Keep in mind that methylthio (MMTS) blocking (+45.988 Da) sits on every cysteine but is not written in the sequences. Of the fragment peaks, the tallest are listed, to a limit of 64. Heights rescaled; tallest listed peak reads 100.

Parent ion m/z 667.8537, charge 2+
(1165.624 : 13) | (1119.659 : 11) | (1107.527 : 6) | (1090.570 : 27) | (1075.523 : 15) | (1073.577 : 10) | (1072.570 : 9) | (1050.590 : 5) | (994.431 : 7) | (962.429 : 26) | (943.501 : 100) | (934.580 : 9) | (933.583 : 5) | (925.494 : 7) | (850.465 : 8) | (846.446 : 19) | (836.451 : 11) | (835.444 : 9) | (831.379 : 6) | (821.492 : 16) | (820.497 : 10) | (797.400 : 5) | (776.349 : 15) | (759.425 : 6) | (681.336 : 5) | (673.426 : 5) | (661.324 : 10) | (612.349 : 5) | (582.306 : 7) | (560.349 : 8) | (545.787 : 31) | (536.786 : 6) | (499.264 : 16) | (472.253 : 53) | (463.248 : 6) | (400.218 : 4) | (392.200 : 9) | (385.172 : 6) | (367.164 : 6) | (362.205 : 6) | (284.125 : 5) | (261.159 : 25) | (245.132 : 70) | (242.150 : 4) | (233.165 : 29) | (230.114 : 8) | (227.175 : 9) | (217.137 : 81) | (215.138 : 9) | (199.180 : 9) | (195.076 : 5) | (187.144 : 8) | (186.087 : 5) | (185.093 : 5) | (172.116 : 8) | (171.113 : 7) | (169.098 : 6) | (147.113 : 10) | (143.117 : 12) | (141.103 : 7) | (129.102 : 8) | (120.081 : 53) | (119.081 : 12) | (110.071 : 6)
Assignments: Imm-F at 120.081, y1-H2O at 129.102, y1 at 147.113, a2 at 217.137, int LF-CO at 233.165, b2 at 245.132, int LF at 261.159, b3 at 392.200, y8-H2O^2+ at 463.248, y8^2+ at 472.253, y9-H2O^2+ at 536.786, y9^2+ at 545.787, y7 at 846.446, y8-H2O at 925.494, y8 at 943.501, y9-H2O at 1072.570, b9 at 1073.577, y9 at 1090.570
Putative IDs:
  MLFPEKLDVDK | 90%
Modifications: none
Calculated mass: 1333.6952 Da
Error: -1.7 ppm
Matched intensity: 59%
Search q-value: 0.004
Protein: Myosin IF (Myo1f, A0ABK0M395)
Organism: Rattus norvegicus
Measured neutral mass: 1333.693 Da
Stretches of unproven order: M1-L2, E5-V9

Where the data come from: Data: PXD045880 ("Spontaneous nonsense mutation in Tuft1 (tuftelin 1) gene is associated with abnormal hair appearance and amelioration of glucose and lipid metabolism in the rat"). The sample is from Rattus norvegicus. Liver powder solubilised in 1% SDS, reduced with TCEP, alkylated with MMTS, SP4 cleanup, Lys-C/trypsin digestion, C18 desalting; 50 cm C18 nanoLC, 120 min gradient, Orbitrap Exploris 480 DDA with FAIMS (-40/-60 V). Sample conditions: strain: BXH6 recombinant inbred; material: liver; genotype: wild type. Protein digestion was performed with trypsin. Acquisition: HCD on Orbitrap Exploris 480.